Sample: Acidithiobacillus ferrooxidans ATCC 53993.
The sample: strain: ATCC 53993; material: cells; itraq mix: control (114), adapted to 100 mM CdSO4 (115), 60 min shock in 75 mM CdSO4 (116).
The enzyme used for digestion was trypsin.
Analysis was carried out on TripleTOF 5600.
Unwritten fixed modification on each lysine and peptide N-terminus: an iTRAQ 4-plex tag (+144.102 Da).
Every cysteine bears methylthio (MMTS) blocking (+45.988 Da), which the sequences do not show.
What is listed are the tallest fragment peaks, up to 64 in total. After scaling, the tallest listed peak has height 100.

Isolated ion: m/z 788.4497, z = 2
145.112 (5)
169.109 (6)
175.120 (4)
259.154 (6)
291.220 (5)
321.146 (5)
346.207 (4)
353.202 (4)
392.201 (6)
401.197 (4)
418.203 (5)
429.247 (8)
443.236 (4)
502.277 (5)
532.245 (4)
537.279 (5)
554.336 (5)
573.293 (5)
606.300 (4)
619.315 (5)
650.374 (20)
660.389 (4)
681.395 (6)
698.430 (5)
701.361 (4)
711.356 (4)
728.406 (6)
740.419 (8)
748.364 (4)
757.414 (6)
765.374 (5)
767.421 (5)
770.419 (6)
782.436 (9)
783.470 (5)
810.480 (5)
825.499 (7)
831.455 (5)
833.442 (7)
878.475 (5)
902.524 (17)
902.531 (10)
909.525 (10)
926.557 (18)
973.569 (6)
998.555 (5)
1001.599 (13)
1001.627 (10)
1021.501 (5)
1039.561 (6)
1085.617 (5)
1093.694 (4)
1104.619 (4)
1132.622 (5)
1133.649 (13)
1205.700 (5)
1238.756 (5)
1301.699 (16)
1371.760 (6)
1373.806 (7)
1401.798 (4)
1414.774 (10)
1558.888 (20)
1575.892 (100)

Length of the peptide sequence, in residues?
The peptide is 13 residues long.

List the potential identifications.
LGGGIRLDLAQYR, 0.99

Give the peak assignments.
y1 175.120
y4 537.279
y5 650.374
b6 698.430
y6-NH3 748.364
y6 765.374
y7 878.475
b8-NH3 909.525
b8 926.557
b11 1238.756
y12-NH3 1301.699
a12 1373.806
b12 1401.798